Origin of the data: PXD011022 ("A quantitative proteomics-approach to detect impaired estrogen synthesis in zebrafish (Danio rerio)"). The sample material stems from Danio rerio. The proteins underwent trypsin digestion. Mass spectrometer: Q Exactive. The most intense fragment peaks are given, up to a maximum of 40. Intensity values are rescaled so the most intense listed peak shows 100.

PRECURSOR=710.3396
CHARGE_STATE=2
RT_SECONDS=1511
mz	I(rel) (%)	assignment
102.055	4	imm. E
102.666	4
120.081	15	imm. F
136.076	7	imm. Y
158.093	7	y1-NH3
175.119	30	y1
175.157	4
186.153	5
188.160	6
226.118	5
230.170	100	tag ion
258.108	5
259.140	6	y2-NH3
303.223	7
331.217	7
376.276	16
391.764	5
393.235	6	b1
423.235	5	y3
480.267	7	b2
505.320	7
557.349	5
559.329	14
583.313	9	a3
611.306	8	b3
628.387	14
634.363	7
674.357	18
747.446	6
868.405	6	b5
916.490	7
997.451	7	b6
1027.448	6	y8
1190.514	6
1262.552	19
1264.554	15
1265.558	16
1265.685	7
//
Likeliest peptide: (+229.16)-YSMQEEFTR - 99%
Molecular formula: C59[13C]4H95N14[15N]O20S; Intensity explained: 52%; Organism: Danio rerio; Precursor neutral mass: 1418.665 Da